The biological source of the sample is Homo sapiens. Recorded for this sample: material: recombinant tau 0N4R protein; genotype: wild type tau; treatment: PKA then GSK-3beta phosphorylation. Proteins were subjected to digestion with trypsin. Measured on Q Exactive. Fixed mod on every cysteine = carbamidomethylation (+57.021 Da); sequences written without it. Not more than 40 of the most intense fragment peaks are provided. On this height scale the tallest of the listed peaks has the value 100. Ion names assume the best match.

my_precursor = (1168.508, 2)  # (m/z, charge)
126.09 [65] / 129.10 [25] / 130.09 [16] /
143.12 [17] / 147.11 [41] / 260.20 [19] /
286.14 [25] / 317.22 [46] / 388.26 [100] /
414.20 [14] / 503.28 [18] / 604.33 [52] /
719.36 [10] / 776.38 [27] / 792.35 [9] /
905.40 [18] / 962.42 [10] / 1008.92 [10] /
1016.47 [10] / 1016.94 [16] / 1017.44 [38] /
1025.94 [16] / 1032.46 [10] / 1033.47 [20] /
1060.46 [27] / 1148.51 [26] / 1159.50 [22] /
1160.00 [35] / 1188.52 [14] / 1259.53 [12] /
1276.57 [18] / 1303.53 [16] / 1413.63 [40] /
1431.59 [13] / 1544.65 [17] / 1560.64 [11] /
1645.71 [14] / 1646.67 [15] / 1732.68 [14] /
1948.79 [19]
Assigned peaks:
388.26  y4
604.33  y6
317.22  y3
147.11  y1
1413.63  y13
1017.44  y19-17^2+
1160.00  p-17^2+
1060.46  b9
776.38  y8
1148.51  y11
129.10  y1-18
286.14  b2
1159.50  p-18^2+
1033.47  y10
1948.79  b17
260.20  y2
1276.57  y12
503.28  y5
143.12  a1
1544.65  y14
1016.94  y19-18^2+
1025.94  y19^2+
130.09  y1-17
1303.53  b11
414.20  b3
1188.52  b10
1645.71  y15
1732.68  b15
1431.59  b12
1259.53  y12-17
1560.64  b13
1016.47  y10-17
719.36  y7
1032.46  a9
792.35  b7
Likeliest peptide: [Acetyl]-KDQGGYTMHQDQEGDTDAGLK (65%); else K[Acetyl]DQGGYTMHQDQEGDTDAGLK (20%)
Positional isomers that this scan does not fully resolve.
From protein: Microtubule-associated protein tau (MAPT, P10636); Location: 24-44; Precursor neutral mass: 2335.001 Da